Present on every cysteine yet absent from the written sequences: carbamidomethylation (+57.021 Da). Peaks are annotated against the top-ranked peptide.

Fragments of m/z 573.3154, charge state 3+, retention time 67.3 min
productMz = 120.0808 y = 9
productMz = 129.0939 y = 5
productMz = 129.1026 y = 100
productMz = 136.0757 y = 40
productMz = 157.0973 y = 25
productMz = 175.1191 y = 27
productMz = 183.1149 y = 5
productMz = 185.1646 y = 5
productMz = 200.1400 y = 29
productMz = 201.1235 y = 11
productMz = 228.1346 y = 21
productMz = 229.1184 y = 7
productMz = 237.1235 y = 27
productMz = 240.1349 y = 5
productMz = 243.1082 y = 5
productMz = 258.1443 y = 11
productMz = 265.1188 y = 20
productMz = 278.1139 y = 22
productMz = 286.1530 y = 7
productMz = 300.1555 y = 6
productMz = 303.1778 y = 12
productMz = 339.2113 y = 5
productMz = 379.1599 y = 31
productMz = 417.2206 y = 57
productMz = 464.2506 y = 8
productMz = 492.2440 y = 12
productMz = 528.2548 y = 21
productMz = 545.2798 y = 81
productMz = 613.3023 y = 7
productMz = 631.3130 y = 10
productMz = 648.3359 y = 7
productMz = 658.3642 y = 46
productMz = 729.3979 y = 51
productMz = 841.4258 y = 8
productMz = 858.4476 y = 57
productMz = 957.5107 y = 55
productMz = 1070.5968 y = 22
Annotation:
y1+	175.12
y2+	303.18
y3+	417.22
y4+	545.28
y5+	658.36
y6+	729.40
y7+	858.45
y8+	957.51
y9+	1070.60
b2+	157.10
b3+	258.14
b6+	648.34
y2-NH3+	286.15
y4-NH3+	528.25
b3-H2O+	240.13
b6-NH3+	631.31
a2+	129.10
internal VT-H2O	183.11
internal NI-CO	200.14
internal VT	201.12
internal NI	228.13
internal VE	229.12
internal TY-CO	237.12
internal QN	243.11
internal TY	265.12
internal YN	278.11
internal VEA	300.16
internal TYN	379.16
internal TYNI	492.24
imm Y	136.08
Rank 1: GVTYNIIVEALQNQR (0.99)
PTMs: none | Elemental formula: C75H124N22O24 | Theoretical neutral mass: 1716.9159 Da | Precursor mass error: +4.9 ppm | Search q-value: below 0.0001 | Organism: Mus musculus | Measured neutral mass: 1716.924 Da

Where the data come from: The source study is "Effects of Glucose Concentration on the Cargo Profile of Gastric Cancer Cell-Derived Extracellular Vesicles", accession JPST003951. Species: Mus musculus. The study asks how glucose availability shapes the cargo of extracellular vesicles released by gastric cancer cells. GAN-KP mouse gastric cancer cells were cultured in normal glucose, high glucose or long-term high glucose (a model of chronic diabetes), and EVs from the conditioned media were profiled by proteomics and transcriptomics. Sample conditions: strain: GAN-KP gastric cancer cells; material: extracellular vesicles from conditioned medium. Proteins were subjected to digestion with trypsin. MS instrument: Q Exactive.